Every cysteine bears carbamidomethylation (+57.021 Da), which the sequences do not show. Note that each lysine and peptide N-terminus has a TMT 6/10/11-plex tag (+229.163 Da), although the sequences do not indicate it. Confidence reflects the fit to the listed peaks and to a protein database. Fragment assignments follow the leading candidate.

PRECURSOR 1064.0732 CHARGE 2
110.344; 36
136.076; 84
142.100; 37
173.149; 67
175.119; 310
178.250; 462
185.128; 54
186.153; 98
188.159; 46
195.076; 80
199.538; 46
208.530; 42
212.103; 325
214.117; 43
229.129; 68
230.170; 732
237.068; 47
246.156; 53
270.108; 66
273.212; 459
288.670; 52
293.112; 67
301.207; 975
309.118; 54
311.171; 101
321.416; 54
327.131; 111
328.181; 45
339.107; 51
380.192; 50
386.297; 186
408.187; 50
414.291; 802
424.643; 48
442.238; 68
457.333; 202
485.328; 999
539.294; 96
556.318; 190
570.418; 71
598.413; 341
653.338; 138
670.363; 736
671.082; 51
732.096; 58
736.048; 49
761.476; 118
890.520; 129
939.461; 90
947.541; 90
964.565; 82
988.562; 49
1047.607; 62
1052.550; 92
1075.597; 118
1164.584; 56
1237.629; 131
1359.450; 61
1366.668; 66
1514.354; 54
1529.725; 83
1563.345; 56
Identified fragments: b3 485.33; b1 301.21; b2 414.29; y6 670.36; cleaved tag 230.17; a1 273.21; b4 598.41; int. NP 212.10; y1 175.12; a3 457.33; y5 556.32; a2 386.30; y6-NH3 653.34; y12 1237.63; b6 890.52; b8 1075.60; b5 761.48; int. PDN 327.13; int. PNV 311.17; y5-NH3 539.29; y10 1052.55; b7 947.54; y9 939.46; immonium Y 136.08; y14 1529.73; a4 570.42; y4-NH3 442.24; y2-NH3 229.13; int. YE 293.11; y13 1366.67; int. GPD 270.11; a8 1047.61; int. LA 185.13; y2 246.16; int. NV 214.12
Rank 1: ALAIYEGQLGPDNPNVAR - 99%
Modified residues: only the fixed ones
Formula: C91[13C]4H152N25[15N]O29
Theoretical neutral mass: 2126.1323 Da
Mass error: -0.2 ppm
Backbone bonds with an ion: 13 of 17
Species: Homo sapiens
Neutral mass: 2126.132 Da
Residues the ladder does not order: G10-D12, P14-V16

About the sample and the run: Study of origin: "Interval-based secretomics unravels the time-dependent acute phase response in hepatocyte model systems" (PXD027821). Sample origin: Homo sapiens. Sample details: material: secretome (cell culture supernatant). Proteins were digested with trypsin. Instrument used: Q Exactive.